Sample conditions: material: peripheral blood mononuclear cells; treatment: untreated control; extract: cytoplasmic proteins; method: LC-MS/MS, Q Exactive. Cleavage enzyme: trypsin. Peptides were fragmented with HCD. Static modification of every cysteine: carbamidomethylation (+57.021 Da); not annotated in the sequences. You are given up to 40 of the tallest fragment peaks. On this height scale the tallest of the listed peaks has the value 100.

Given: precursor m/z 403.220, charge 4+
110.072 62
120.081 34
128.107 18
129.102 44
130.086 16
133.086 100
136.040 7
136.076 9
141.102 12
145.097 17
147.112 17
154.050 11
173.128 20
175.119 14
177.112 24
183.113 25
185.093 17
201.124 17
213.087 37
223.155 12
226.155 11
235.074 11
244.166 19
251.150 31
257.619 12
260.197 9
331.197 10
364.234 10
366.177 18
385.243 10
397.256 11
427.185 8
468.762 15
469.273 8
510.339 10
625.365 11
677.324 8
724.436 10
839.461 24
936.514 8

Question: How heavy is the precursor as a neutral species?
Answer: Take the m/z, subtract 1.00728, multiply what remains by 4, and you get 1608.851 Da.

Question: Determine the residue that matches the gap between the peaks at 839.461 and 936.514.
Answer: They sit 97.053 apart, and that matches proline (P) (residue mass 97.053).

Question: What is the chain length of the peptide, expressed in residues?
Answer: Peptide length = 14 residues.

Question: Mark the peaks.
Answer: 147.112 y1 +K, 260.197 y2 +L, 397.256 y3 +H, 510.339 y4 +L, 625.365 y5 +D, 724.436 y6 +V, 839.461 y7 +D, 936.514 y8 +P, 468.762 y8++, 129.102 y1-H2O, 130.086 y1-NH3, 364.234 int LHL, 366.177 int DLH, 427.185 int PDVD, 677.324 int PDVDLH, 110.072 imm(H)

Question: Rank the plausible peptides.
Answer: TPKISM[+15.9949]PDVDLHLK (99%)

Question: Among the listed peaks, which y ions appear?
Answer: y1, y2, y3, y4, y5, y6, y7 and y8.

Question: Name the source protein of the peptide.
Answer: Neuroblast differentiation-associated protein AHNAK (AHNAK, Q09666), residues 1192 to 1205.